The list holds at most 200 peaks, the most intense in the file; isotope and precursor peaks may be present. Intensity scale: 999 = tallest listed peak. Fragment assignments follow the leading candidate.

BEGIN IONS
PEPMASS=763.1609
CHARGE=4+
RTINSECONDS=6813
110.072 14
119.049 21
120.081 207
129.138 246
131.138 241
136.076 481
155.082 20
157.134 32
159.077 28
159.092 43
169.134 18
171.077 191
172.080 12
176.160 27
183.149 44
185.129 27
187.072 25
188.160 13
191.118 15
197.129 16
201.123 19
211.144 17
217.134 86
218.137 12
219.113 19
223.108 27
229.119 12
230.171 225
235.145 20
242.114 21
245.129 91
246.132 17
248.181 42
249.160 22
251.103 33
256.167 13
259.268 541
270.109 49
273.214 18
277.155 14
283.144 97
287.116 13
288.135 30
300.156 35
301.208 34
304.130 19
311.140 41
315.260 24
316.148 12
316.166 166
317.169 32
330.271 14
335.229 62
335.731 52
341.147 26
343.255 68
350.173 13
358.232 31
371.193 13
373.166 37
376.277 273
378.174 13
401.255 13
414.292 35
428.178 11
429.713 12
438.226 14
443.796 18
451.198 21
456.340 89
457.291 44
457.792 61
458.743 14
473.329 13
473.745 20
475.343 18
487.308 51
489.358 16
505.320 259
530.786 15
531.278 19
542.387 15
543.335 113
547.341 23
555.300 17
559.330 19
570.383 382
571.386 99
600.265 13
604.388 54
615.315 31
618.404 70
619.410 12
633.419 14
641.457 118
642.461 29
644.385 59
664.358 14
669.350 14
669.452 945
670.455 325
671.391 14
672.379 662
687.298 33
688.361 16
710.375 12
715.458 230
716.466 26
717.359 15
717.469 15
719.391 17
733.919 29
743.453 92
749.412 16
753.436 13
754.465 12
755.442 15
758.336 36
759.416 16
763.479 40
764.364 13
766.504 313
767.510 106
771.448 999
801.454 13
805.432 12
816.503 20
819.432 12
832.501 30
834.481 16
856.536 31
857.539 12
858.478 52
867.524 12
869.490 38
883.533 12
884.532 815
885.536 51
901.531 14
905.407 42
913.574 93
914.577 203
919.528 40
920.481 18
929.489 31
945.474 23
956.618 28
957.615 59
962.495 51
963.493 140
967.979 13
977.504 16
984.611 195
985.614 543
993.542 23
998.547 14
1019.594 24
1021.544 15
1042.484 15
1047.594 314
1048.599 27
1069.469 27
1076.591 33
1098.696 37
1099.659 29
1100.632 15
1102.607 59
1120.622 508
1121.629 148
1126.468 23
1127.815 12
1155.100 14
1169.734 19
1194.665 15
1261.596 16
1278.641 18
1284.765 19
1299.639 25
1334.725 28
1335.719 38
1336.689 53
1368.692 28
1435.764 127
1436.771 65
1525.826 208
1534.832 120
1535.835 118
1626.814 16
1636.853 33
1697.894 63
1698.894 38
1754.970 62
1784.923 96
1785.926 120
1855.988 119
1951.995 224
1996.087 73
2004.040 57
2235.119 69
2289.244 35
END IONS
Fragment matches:
mz,ion
376.277,y(1)
505.320,y(2)
618.404,y(3)
715.458,y(4)
358.232,y(4)^2+
816.503,y(5)
1336.689,y(10)
1435.764,y(11)
1534.832,y(12)
1697.894,y(13)
1784.923,y(14)
301.208,b(1)
414.292,b(2)
543.335,b(3)
672.379,b(4)
771.448,b(5)
884.532,b(6)
1047.594,b(7)
1194.665,b(8)
1951.995,b(15)
487.308,y(2)-18
753.436,b(5)-18
1334.725,b(10)-18
273.214,a(1)
644.385,a(4)
743.453,a(5)
856.536,a(6)
1019.594,a(7)
159.077,AS internal
183.149,PL-28 internal
191.118,FA-28 internal
201.123,VT internal
211.144,PL internal
219.113,FA internal
223.108,SY-28 internal
229.119,EV internal
249.160,IY-28 internal
251.103,SY internal
277.155,IY internal
283.144,YF-28 internal
311.140,YF internal
350.173,SYV internal
120.081,F immonium
136.076,Y immonium
230.171,cleaved tag
129.138,reporter ion
131.138,reporter ion
619.410,y(3) iso1
716.466,y(4) iso1
717.469,y(4) iso2
857.539,a(6) iso1
885.536,b(6) iso1
1048.599,b(7) iso1
1335.719,b(10)-18 iso1
1436.771,y(11) iso1
1535.835,y(12) iso1
1698.894,y(13) iso1
1785.926,y(14) iso1
Best candidate: [TMT6plex]-ALEEVIYFASYVVTDPANTPLEK[TMT6plex] + a sodium ion in place of a proton (+21.982 Da) (site open) (0.90)
Protein match: DNA-directed RNA polymerase subunit beta' (rpoC, P37871)
Protein's organism: Bacillus subtilis
Measured neutral mass: 3048.614 Da

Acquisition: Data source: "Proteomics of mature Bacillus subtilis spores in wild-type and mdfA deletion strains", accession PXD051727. The sample material stems from Bacillus subtilis PY79. Experimental condition: strain: PY79; material: mature spores; extract: high pH reversed-phase peptide fraction; fraction: 5. The digestion used trypsin. Instrument = Orbitrap Fusion.